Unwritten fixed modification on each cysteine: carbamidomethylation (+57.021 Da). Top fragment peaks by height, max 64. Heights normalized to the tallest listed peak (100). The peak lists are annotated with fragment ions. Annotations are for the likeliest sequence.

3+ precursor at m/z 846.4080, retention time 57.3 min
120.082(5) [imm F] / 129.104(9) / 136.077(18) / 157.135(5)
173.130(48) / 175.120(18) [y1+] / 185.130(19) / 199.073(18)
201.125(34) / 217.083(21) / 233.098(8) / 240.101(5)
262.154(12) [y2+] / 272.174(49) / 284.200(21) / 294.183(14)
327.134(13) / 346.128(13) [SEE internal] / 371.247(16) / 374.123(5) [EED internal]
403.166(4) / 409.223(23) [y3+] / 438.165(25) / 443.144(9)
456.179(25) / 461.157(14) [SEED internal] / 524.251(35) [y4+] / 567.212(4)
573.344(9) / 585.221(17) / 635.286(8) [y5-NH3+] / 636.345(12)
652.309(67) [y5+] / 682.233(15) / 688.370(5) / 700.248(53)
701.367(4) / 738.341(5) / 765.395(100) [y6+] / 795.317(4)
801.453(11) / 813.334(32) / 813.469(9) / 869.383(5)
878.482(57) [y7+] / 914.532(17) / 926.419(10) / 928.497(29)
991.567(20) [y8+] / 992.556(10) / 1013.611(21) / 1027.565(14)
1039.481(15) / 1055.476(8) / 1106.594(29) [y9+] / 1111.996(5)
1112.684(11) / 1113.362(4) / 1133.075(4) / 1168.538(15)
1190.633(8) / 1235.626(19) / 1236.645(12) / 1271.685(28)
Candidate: (carb)-MAPKGSSKQQSEEDLLLQDFSR
Chance of being right: 0.90
Could also be: none close
Theoretical neutral mass: 2536.2228 Da
Precursor error: -8.1 ppm
Explained intensity: 34%
Bond coverage: 9 of 21
Source protein: Translocon-associated protein subunit gamma (SSR3, Q9UNL2)
Residues: 1-22
Protein's organism: Homo sapiens
Residues the ladder does not order: M1-E13

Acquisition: Organism(s): Homo sapiens. The protein sample was treated with trypsin for digestion. Fragmentation by HCD.